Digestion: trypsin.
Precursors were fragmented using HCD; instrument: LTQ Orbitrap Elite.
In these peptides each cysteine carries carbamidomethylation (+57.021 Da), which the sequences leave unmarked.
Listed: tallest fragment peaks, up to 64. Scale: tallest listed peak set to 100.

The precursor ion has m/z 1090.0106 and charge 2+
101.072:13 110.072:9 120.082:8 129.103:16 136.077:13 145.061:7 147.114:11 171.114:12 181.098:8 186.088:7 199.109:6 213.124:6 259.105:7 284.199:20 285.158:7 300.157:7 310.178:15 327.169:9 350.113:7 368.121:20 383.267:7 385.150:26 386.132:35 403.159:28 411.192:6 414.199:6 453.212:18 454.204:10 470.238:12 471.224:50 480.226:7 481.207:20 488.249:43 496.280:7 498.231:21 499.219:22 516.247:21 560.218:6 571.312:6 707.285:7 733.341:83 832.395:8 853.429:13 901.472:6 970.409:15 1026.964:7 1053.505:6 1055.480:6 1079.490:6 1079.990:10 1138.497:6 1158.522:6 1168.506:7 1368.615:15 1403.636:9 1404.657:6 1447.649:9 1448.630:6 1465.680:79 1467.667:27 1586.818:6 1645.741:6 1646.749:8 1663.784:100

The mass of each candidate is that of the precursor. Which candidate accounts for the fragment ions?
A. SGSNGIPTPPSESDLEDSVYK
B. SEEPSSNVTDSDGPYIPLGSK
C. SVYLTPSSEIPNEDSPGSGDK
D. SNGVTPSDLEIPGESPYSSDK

A: SGSNGIPTPPSESDLEDSVYK. Totals of matched b and y ions: 12 for A, 1 for B, 1 for C and 2 for D.

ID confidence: 99%
Peak annotations:
y1-H2O 129.103
Imm-Y 136.077
b2 145.061
y1 147.114
int(GI) 171.114
int(PT-H2O) 181.098
int(PT) 199.109
int(GSN) 259.105
int(NGI) 285.158
y2 310.178
b5-H2O 385.150
b5-NH3 386.132
b5 403.159
int(PPSE) 411.192
a6 488.249
y4 496.280
b6-H2O 498.231
b6-NH3 499.219
b6 516.247
y13++ 733.341
y15++ 832.395
y7 853.429
y12 1368.615
y13 1465.680
y15-NH3 1646.749
y15 1663.784